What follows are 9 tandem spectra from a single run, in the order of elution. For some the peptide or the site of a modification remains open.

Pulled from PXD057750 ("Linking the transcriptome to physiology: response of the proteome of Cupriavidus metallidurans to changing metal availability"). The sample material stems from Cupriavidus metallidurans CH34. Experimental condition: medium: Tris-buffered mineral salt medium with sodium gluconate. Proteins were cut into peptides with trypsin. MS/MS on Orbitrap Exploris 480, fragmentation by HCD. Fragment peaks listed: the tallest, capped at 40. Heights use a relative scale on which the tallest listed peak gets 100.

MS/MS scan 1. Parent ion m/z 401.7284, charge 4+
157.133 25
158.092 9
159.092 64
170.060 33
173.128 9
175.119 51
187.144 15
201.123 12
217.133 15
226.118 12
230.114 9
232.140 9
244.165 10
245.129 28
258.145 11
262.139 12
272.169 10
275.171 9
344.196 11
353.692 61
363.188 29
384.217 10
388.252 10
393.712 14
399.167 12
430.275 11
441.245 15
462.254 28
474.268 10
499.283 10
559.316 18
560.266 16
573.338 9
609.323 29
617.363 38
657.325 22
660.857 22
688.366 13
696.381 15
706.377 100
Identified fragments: y1 +R = 175.12 | y2 +G = 232.14 | y4 +VV = 430.28 | y5 +E = 559.32 | y6 +H = 696.38 | y12(2+) = 660.86 | y1-NH3 = 158.09 | b14-H2O(2+) = 706.38
Candidates:
* VALKN(-nh3)GTLQHEVVGR, 30%
* VALKNGTLQ(-nh3)HEVVGR, 10%
* another sequence or form, 60%
Precursor neutral mass: 1602.884 Da

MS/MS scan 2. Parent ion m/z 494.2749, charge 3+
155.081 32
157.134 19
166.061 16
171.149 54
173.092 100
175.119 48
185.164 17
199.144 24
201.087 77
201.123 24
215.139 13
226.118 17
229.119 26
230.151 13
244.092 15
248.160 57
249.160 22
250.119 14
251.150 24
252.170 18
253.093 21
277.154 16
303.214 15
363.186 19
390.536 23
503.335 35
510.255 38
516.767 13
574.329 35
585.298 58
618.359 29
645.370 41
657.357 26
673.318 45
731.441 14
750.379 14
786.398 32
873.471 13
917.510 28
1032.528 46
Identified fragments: y1 +R = 175.12 | y2 +K = 303.21 | y4 +SL = 503.34 | y4(2+) = 252.17 | y5 +D = 618.36 | y6 +L = 731.44 | y8 +GE = 917.51 | y9 +D = 1032.53 | y9(2+) = 516.77 | y10(2+) +H = 585.30 | y10(3+) = 390.54 | b2 +VV = 199.14 | b7 = 750.38 | a2 = 171.15
Candidates:
* VVIHDGELDSLKR, 99%
Mass error: -1.1 ppm
Backbone bonds with an ion: 9 of 12
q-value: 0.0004
Protein match: Translation initiation factor IF-2 (infB, Q1LLR6)
Protein's organism: Cupriavidus metallidurans
Precursor neutral mass: 1479.803 Da

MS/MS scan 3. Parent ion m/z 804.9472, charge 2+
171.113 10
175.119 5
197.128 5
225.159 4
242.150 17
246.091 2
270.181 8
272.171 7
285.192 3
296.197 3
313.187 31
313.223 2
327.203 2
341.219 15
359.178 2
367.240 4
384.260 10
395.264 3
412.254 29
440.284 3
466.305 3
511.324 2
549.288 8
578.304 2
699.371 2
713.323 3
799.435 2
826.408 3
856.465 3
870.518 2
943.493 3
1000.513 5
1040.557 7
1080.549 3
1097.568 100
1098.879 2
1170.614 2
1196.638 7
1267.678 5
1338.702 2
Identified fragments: y1 +R = 175.12 | y2 +P = 272.17 | y8 = 799.44 | y9 +G = 856.47 | y10 +S = 943.49 | y11 +G = 1000.51 | y12 +P = 1097.57 | y12(2+) = 549.29 | y13 +V = 1196.64 | y14 +A = 1267.68 | y15 +A = 1338.70 | b2 +VA = 171.11 | b3 +V = 270.18 | b4 +A = 341.22 | b5 +A = 412.25 | b6 +V = 511.32 | y12-NH3 = 1080.55 | a4 = 313.22 | a5 = 384.26 | int(VP) = 197.13 | int(AVA) = 242.15 | int(AVAA) = 313.19
Candidates:
* VAVAAVPGSGTGANAIPR picked at isotope +1, 99%
Backbone bonds with an ion: 11 of 17
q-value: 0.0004
Protein match: Type-4 fimbrial biogenesis pilY1-related protein (Rmet_0192, Q1LRZ8)
Protein's organism: Cupriavidus metallidurans
Precursor neutral mass: 1607.880 Da (M+1 peak)

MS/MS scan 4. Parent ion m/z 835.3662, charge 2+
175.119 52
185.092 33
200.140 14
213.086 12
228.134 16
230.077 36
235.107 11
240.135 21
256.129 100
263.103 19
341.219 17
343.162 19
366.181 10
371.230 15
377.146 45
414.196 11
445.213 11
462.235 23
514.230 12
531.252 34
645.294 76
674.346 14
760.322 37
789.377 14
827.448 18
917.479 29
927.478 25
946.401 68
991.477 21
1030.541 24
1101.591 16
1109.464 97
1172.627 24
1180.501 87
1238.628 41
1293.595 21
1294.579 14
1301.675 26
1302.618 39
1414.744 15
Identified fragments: y1 +R = 175.12 | y5 = 531.25 | y6 +N = 645.29 | y7 +D = 760.32 | y8 +W = 946.40 | y9 +Y = 1109.46 | y10 +A = 1180.50 | y11 +L = 1293.60 | b2 +FN(deam) = 263.10 | b3 +N = 377.15 | y5-NH3 = 514.23 | a2 = 235.11 | int(PS) = 185.09 | int(NL-CO) = 200.14 | int(NL) = 228.13 | int(N(deam)N) = 230.08 | int(N(deam)NL) = 343.16 | int(N(deam)NLA) = 414.20 | int(NLAY) = 462.24
Candidates:
* FN(deam)NLAYWDNPSGDR, 98%
Mass error: +0.6 ppm
Backbone bonds with an ion: 9 of 13
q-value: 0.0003
Protein match: DUF1852 domain-containing protein (Rmet_5074, Q1LD41)
Protein's organism: Cupriavidus metallidurans
Precursor neutral mass: 1668.718 Da

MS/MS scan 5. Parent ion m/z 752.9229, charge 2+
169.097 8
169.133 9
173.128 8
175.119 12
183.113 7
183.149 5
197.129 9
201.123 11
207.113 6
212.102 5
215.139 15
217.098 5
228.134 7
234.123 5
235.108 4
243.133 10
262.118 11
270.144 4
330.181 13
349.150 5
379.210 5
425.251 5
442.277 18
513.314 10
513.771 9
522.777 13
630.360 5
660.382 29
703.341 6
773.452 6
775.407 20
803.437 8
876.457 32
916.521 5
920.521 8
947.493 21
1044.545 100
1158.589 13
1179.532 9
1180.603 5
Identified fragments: y8 = 773.45 | y9 +F = 920.52 | b2 +EL = 243.13 | a2 = 215.14
Candidates:
* ELLTQFGTLNAAVK, 60%
* another sequence or form, 40%
Precursor neutral mass: 1503.831 Da

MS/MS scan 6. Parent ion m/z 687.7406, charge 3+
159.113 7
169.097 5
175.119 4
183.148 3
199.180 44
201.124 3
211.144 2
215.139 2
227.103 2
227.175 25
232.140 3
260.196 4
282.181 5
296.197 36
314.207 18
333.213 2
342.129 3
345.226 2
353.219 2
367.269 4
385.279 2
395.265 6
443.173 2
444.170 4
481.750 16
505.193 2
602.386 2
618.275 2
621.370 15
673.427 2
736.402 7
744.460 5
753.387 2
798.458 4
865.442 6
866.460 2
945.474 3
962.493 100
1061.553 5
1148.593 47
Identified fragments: y3 +SVK = 333.21 | y6 +GVL = 602.39 | y7 +A = 673.43 | y8 +A = 744.46 | y16(2+) = 798.46 | b2 +AP = 169.10 | b3 +I = 282.18 | b4 +A = 353.22 | y4-NH3(2+) = 215.14
Candidates:
* APIALPK(cam)GAEVNVAAGVLSVK, 35%
* another sequence or form, 65%
Precursor neutral mass: 2060.200 Da

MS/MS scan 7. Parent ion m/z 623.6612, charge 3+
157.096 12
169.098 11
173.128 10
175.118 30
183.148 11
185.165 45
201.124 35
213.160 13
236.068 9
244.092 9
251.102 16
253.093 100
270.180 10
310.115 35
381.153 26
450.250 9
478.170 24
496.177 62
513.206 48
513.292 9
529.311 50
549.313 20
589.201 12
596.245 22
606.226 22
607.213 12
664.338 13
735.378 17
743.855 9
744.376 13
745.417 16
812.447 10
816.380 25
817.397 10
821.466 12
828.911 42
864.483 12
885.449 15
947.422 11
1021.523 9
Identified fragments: y1 +R = 175.12 | y3 +FQ = 450.25 | y4 +V = 549.31 | y5 +D = 664.34 | y6 +A = 735.38 | y13(2+) = 743.86 | y15(2+) +GI = 828.91 | y16(2+) +L = 885.45 | b2 +VL = 213.16 | b3 +G = 270.18 | b10 = 1021.52 | a2 = 185.17
Candidates:
* VLGIELSSAEIADVFQR plus a sodium ion in place of a proton (+21.982 Da), site not determined, 90%
Protein match: Phenylalanine--tRNA ligase beta subunit (pheT, Q1LP75)
Protein's organism: Cupriavidus metallidurans
Precursor neutral mass: 1867.962 Da

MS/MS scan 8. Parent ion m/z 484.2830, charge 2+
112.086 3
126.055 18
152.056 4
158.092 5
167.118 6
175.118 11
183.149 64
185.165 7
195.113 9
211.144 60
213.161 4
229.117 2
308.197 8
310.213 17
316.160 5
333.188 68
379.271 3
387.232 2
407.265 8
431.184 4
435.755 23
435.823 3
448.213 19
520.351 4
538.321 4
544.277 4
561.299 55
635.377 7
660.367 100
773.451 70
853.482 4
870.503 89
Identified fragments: y1 +R = 175.12 | y3 +TG = 333.19 | y4 +D = 448.21 | y5 +I = 561.30 | y6 +V = 660.37 | y7 +L = 773.45 | y7(2+) = 387.23 | y8 +P = 870.50 | y8(2+) = 435.76 | b2 +PP = 195.11 | b3 +L = 308.20 | b4 +V = 407.27 | b5 +I = 520.35 | b6 +D = 635.38 | y1-NH3 = 158.09 | y3-NH3 = 316.16 | y4-NH3 = 431.18 | y5-NH3 = 544.28 | y8-NH3 = 853.48 | a2 = 167.12 | a4 = 379.27 | int(PL-CO) = 183.15 | int(LV-CO) = 185.17 | int(PL) = 211.14 | int(LV) = 213.16 | int(ID) = 229.12 | int(PLV) = 310.21 | int(PLVID) = 538.32 | immonium R-NH3 = 112.09
Candidates:
* PPLVIDTGR, 99%
Mass error: +1.7 ppm
Backbone bonds with an ion: 7 of 8
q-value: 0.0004
Protein match: Acyl-CoA transferase/carnitine dehydratase (Rmet_0819, Q1LQ71)
Protein's organism: Cupriavidus metallidurans
Precursor neutral mass: 966.551 Da

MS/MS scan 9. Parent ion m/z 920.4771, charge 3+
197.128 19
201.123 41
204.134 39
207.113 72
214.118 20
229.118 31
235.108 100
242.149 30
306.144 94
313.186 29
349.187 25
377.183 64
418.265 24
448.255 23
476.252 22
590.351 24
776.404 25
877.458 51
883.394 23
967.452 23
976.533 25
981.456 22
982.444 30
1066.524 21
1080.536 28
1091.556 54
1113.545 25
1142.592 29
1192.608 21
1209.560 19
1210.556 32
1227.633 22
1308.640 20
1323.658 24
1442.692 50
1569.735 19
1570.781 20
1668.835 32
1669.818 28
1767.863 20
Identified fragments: y2 +GK = 204.13 | y4 +TL = 418.27 | y6 +TA = 590.35 | y8 +AD = 776.40 | y9 +T = 877.46 | y10 +V = 976.53 | y11 +D = 1091.56 | y15 = 1569.74 | y17 +VV = 1767.86 | y22(2+) = 1142.59 | y24(2+) +AV = 1227.63 | b2 +YA = 235.11 | b3 +A = 306.14 | b4 +A = 377.18 | b5 +V = 476.25 | b14 = 1442.69 | b16 +IL = 1668.84 | y4-NH3(2+) = 201.12 | a2 = 207.11 | a4 = 349.19 | a5 = 448.26 | int(AAA) = 214.12 | int(DI) = 229.12 | int(AAV) = 242.15 | int(AAAV) = 313.19
Candidates:
* YAAAVGLAFQVVDDILDVTADTATLGK with a sodium ion in place of a proton (+21.982 Da); the site is not settled, 90%
Protein match: Geranyltranstransferase (ispA, Q1LK33)
Protein's organism: Cupriavidus metallidurans
Precursor neutral mass: 2758.409 Da